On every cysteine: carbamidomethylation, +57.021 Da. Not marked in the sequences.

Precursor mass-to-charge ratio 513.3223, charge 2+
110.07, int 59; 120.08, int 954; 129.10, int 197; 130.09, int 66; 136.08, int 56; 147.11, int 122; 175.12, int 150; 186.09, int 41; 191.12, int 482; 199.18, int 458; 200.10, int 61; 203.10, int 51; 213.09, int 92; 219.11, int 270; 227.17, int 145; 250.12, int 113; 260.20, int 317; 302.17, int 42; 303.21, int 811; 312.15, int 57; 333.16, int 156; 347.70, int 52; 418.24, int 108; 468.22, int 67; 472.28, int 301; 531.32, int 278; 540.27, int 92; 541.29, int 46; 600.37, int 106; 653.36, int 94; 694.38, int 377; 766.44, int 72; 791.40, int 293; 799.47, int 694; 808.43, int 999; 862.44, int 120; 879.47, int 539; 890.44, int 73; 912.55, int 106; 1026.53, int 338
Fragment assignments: y(1)-H2O at 129.10, y(1)-NH3 at 130.09, y(1) at 147.11, a(2) at 199.18, b(2) at 227.17, y(2) at 260.20, y(4) at 472.28, y(5) at 600.37, b(7) at 766.44, y(7) at 799.47, y(8) at 912.55
Peptide: LIAQKPDLK
Est. probability: 0.99
Mods: none
Molecular formula: C47H84N12O13
Calculated monoisotopic mass: 1024.6281 Da
Mass error: +1.9 ppm
Intensity explained: 27%
Bonds covered: 6 of 8
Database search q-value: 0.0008
Neutral mass: 1024.630 Da
Order taken from the database: A3-Q4, P6-D7

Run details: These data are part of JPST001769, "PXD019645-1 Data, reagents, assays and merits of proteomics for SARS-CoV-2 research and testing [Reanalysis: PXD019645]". The proteins had been digested by trypsin. Instrument of acquisition: Orbitrap Fusion Lumos.